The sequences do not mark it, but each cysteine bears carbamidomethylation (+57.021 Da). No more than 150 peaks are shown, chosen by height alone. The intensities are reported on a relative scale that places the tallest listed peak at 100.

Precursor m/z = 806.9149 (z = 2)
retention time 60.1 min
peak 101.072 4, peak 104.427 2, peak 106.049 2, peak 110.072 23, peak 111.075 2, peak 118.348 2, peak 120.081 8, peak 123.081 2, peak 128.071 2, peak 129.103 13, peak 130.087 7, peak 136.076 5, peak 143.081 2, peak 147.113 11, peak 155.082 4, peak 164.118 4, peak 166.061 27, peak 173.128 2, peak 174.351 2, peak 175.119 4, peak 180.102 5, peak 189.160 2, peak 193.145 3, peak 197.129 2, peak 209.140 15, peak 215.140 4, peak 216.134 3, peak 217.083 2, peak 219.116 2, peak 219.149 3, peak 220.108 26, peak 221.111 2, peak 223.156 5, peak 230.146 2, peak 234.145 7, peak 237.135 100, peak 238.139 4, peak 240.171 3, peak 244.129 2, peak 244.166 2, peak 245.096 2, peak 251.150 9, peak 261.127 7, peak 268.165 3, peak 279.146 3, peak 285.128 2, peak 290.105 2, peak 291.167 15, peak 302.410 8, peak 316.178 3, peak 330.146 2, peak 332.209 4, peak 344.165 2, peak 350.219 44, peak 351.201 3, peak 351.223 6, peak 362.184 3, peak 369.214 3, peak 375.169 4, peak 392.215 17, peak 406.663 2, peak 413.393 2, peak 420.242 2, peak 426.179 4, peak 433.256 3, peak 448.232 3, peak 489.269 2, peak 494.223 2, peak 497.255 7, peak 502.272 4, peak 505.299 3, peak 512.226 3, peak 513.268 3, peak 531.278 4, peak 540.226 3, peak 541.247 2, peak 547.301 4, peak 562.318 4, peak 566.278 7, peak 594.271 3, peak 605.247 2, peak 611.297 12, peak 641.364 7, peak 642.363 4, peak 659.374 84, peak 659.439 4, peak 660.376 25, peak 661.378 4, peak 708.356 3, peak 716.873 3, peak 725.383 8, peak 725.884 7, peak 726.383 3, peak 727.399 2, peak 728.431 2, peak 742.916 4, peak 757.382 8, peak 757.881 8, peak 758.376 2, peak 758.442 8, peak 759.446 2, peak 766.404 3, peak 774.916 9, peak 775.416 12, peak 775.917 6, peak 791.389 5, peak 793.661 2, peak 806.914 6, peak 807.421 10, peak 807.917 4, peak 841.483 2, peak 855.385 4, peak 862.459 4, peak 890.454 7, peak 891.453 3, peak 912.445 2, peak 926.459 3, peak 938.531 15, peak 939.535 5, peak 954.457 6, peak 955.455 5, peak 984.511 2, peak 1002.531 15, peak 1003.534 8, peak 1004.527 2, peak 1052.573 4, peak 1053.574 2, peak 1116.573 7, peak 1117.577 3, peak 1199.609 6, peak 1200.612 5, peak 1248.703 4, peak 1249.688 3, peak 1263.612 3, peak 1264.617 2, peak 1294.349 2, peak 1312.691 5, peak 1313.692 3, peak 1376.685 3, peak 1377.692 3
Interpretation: VHLM(ox)NPM(ox)VPGLTGSK
Confidence: very high, 99%
Formula: C69H117N19O21S2
Precursor mass error: +2.5 ppm
Species: Homo sapiens
Annotation: {"110.072": "immonium H", "111.075": "immonium H isotope", "129.103": "y1-H2O", "130.087": "y1-NH3", "147.113": "y1", "155.082": "int(PG)", "197.129": "int(VP)", "209.140": "a2", "215.140": "int(LT)", "216.134": "y2-H2O", "223.156": "int(HL-CO)", "234.145": "y2", "237.135": "b2", "238.139": "b2 isotope", "245.096": "int(PM(ox))", "251.150": "int(HL)", "261.127": "int(LM(ox))", "268.165": "int(PGL)", "291.167": "y3", "332.209": "b3-H2O", "344.165": "int(PM(ox)V)", "350.219": "b3", "351.223": "b3 isotope", "369.214": "int(PGLT)", "375.169": "int(LM(ox)N)", "392.215": "y4", "433.256": "b4-CH4SO", "497.255": "b4", "505.299": "y5", "512.226": "int(HLM(ox)N)", "513.268": "int(PGLTGS)", "547.301": "b5-CH4SO", "562.318": "y6", "594.271": "b5-NH3", "611.297": "b5", "641.364": "y7-H2O", "642.363": "y7-H2O isotope", "659.374": "y7", "660.376": "y7 isotope", "661.378": "y7 2nd isotope", "708.356": "b6", "725.383": "y14-CH4SO++", "725.884": "y14-CH4SO++ isotope", "726.383": "y14-CH4SO++ 2nd isotope", "757.382": "y14++", "757.881": "y14++ isotope", "758.376": "y14++ 2nd isotope", "758.442": "y8", "759.446": "y8 isotope", "774.916": "prec-CH4SO++", "775.416": "prec-CH4SO++ isotope", "775.917": "prec-CH4SO++ 2nd isotope", "791.389": "b7-CH4SO", "806.914": "prec++", "807.421": "prec++ isotope", "807.917": "prec++ 2nd isotope", "841.483": "y9-CH4SO", "855.385": "b7", "890.454": "b8-CH4SO", "891.453": "b8-CH4SO isotope", "926.459": "a8", "938.531": "y10-CH4SO", "939.535": "y10-CH4SO isotope", "954.457": "b8", "955.455": "b8 isotope", "984.511": "y10-H2O", "1002.531": "y10", "1003.534": "y10 isotope", "1052.573": "y11-CH4SO", "1053.574": "y11-CH4SO isotope", "1116.573": "y11", "1117.577": "y11 isotope", "1199.609": "y12-CH4SO", "1200.612": "y12-CH4SO isotope", "1263.612": "y12", "1264.617": "y12 isotope", "1312.691": "y13-CH4SO", "1313.692": "y13-CH4SO isotope", "1376.685": "y13", "1377.692": "y13 isotope"}

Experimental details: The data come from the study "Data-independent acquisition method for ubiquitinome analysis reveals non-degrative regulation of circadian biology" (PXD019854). This sample is of Homo sapiens origin. The sample: strain: U2OS; material: cells; treatment: MG132 (proteasome inhibitor); dose: 10 µM; time: 4 h; medium: DMEM with 10% fetal bovine serum; extract: diGly (K-ε-GG) antibody enrichment; fraction: pool P1. Cleaved with trypsin. MS instrument: Q Exactive | fragmentation: HCD.